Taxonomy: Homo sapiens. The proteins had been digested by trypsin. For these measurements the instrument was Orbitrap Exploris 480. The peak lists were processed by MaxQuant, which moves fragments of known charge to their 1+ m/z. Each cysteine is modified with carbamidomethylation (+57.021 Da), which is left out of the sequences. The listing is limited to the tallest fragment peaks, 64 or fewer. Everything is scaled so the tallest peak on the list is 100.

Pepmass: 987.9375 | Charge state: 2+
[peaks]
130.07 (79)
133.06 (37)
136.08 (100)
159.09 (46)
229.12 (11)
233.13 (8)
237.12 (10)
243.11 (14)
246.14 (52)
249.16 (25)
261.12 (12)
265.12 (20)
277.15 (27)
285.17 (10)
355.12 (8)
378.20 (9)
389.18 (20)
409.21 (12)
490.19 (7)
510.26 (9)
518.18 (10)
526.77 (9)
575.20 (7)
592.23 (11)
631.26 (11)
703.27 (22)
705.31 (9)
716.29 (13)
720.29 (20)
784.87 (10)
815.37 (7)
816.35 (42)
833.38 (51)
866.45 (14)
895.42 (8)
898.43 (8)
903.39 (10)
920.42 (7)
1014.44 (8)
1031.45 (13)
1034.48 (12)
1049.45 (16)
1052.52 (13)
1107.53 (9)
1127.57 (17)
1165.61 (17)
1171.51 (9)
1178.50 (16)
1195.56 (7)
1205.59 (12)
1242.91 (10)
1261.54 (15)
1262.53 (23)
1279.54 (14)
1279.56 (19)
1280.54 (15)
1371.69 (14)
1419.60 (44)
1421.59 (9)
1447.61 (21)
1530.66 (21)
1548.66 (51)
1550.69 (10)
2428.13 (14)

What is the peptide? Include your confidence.
1. QGADYGQISEETWTYLN (99%)

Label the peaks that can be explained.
{"136.08": "imm. Y", "246.14": "y2", "1548.66": "b14-18", "833.38": "b8", "159.09": "imm. W", "816.35": "b8-17", "133.06": "y1", "277.15": "int(YL)", "249.16": "int(YL-28)", "1262.53": "b12-17", "703.27": "b7-17", "1447.61": "b13-18", "720.29": "b7", "389.18": "int(TWT)", "265.12": "int(TY)", "1178.50": "b11", "1049.45": "b10", "1280.54": "b12 isotope", "1261.54": "b12-18", "1279.54": "b12", "1031.45": "b10-18", "409.21": "y3", "592.23": "b6", "229.12": "y2-17", "903.39": "b9-17", "518.18": "b5-17", "237.12": "int(TY-28)", "378.20": "int(TYL)", "510.26": "y4", "355.12": "b4-17", "815.37": "b8-18", "920.42": "b9"}

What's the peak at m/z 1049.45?
The peak at m/z 1049.45 is b10: the first 10 residues (QGADYGQISE), charge 1+.